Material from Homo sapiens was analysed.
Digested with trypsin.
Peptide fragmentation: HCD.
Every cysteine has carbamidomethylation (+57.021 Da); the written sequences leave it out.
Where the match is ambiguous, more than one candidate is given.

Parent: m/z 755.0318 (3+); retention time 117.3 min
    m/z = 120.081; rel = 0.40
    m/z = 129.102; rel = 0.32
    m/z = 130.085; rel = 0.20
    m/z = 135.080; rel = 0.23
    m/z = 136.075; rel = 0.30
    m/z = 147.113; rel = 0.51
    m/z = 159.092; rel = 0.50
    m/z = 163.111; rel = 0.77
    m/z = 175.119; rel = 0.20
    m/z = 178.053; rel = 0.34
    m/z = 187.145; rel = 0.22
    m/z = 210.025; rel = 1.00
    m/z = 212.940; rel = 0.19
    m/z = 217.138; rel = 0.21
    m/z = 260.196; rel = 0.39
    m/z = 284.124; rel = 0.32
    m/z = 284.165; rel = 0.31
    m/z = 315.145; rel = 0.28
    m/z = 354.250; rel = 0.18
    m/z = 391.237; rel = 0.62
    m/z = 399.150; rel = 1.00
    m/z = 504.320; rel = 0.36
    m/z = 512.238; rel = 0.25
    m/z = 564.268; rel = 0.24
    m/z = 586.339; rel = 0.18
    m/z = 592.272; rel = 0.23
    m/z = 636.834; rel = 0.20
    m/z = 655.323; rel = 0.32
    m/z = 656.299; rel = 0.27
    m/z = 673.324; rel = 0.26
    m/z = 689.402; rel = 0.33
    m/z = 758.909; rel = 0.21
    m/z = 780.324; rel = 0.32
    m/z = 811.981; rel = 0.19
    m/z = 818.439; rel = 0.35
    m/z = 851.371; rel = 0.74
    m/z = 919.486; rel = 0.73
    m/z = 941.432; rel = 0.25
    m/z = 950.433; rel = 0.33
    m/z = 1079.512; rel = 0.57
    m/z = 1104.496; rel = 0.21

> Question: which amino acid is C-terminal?
K, lysine.

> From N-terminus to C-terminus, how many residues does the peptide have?
The peptide has 20 residues.

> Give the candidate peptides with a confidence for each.
WQASSLPADDLCTENAIMLK
P(correct): 0.99

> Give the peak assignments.
- y1-H2O, 129.102
- y1-NH3, 130.085
- y1, 147.113
- Imm-W, 159.092
- y2, 260.196
- int PAD, 284.124
- b2, 315.145
- y3, 391.237
- int PADD, 399.150
- y4, 504.320
- int PADDL, 512.238
- b6-H2O, 655.323
- b6-NH3, 656.299
- b6, 673.324
- y6, 689.402
- y7, 818.439
- y8, 919.486
- y9, 1079.512

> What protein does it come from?
Cytoplasmic dynein 1 heavy chain 1 (DYNC1H1, Q14204), residues 3562 to 3581.